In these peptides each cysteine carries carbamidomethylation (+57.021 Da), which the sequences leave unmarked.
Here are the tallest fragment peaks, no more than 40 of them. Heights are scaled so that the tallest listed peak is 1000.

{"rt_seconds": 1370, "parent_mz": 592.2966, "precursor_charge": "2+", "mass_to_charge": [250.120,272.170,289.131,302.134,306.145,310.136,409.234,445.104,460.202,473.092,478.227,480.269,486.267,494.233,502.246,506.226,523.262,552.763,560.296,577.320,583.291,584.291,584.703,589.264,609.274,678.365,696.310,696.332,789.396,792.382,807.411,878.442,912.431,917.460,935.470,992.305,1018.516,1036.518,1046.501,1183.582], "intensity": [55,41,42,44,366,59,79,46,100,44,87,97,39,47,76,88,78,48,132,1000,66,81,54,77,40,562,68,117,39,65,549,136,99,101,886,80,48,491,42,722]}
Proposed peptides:
#1 FTGAETPAHPR (0.99)
Formula: C52H78N16O16; Calculated mass: 1182.5782 Da; Matched intensity: 83%; From protein: Alanine--tRNA ligase (alaS, Q9A5C1); Position in protein: 50-60; Observed mass: 1182.579 Da; Specificity: one end was not made by the enzyme; Order taken from the database: P10-R11
Fragment ions:
| m/z | ion |
|---|---|
| 272.170 | y_2 |
| 302.134 | int(AET) |
| 306.145 | b_3 |
| 409.234 | y_3 |
| 478.227 | a_5 |
| 480.269 | y_4 |
| 506.226 | b_5 |
| 560.296 | y_5-NH3 |
| 577.320 | y_5 |
| 583.291 | p-H2O(2+) |
| 589.264 | b_6-H2O |
| 678.365 | y_6 |
| 789.396 | y_7-H2O |
| 807.411 | y_7 |
| 878.442 | y_8 |
| 912.431 | b_9 |
| 917.460 | y_9-H2O |
| 935.470 | y_9 |
| 1018.516 | y_10-H2O |
| 1036.518 | y_10 |
| 1183.582 | p |

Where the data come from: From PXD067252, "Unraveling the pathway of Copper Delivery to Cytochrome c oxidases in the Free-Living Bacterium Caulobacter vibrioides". Biological source: Caulobacter vibrioides NA1000. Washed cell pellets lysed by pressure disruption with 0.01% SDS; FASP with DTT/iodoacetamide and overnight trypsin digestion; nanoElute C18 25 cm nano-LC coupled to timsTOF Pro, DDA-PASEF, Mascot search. The sample: strain: NA1000; material: whole cells. The proteins underwent trypsin digestion. Analysis was carried out on timsTOF Pro.